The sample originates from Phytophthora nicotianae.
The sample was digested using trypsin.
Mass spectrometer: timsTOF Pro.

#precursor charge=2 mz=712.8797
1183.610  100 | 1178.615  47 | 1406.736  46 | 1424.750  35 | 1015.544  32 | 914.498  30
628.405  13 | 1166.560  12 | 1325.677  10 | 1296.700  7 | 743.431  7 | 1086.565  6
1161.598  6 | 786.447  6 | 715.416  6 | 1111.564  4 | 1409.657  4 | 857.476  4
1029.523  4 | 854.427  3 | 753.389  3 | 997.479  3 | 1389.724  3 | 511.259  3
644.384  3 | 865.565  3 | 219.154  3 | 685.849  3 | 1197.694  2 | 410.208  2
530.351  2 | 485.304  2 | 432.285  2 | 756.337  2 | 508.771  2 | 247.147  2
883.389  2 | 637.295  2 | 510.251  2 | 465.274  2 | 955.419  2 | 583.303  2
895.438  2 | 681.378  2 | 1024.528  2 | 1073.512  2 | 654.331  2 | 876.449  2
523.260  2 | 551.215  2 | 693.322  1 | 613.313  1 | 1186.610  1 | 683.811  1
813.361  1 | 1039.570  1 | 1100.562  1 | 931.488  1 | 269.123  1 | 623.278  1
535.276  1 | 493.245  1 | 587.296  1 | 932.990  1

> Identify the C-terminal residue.
K (lysine).

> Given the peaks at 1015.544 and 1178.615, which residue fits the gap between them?
Taking the difference yields 163.071, in agreement with tyrosine (Y), residue mass 163.063.

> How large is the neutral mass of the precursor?
That works out to 1423.745 Da: (m/z − 1.00728) × 2.

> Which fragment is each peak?
y4 432.285
y6 628.405
y7 743.431
y8 857.476
y9 914.498
y10 1015.544
y11 1178.615
y12 1325.677
b2 247.147
b3 410.208
b4 511.259
y11-NH3 1161.598
y12-H2O 2+ 654.331
b4-H2O 493.245
p 1424.750

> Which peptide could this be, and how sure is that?
VFYTGNDPVTAIK
Est. probability: 99%

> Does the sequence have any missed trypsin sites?
None present.

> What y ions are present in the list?
y4, y6, y7, y8, y9, y10, y11 and y12.

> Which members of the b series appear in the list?
b2, b3 and b4.

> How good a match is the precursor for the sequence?
Taking 712.8746 as the calculated m/z, the error equals +7.1 ppm.